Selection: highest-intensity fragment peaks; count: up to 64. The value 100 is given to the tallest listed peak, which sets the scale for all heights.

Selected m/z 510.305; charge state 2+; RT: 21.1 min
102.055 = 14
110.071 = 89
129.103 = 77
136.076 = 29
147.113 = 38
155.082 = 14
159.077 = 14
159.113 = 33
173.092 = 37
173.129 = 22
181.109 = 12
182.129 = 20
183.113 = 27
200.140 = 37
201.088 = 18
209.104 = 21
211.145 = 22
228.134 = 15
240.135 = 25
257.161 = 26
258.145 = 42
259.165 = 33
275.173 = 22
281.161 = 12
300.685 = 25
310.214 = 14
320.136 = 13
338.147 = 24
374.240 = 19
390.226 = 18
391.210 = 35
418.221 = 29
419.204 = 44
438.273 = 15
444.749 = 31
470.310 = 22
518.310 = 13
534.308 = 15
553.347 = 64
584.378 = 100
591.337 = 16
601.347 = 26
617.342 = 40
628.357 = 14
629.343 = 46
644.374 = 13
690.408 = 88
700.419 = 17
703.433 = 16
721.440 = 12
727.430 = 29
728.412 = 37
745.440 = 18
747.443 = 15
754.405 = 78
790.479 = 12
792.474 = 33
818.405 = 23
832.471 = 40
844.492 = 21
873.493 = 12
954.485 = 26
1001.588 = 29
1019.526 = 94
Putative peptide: QVAHPLVQK, 0.99
Molecular formula: C46H78N14O12 | Explained intensity: 40% | Bonds covered: 6 of 8 | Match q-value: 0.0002 | Protein match: FHF complex subunit HOOK-interacting protein 1B (FHIP1B, Q8N612) | Position in protein: 312-320 | Taxon: Homo sapiens
Assigned peaks:
y1: 147.113
y2: 275.173
y3: 374.240
y5: 584.378
y6: 721.440
y7: 792.474
b2: 228.134
b7: 745.440
b8: 873.493
y1-H2O: 129.103
y2-H2O: 257.161
y2-NH3: 258.145
b3-H2O: 281.161
b4-H2O: 418.221
b4-NH3: 419.204
b6-H2O: 628.357
b6-NH3: 629.343
b7-H2O: 727.430
b7-NH3: 728.412
a2: 200.140
int(PLV): 310.214
int(PLVQ): 438.273
imm H: 110.071

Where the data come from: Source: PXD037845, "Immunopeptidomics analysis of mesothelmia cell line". The sample is from Homo sapiens. HLA class I immunopeptidome of a patient-derived epithelioid mesothelioma cell line, explored to find candidate tumor antigens (cancer testis antigens, endogenous retrovirus-derived and modified peptides) for vaccines. HLA-I peptides were immunoprecipitated from one cell line and fractionated into 10 pooled RP-HPLC fractions, each analysed by LC-MS/MS. Proteolytic digestion was not part of the sample preparation. Note that the instrument was Orbitrap Fusion.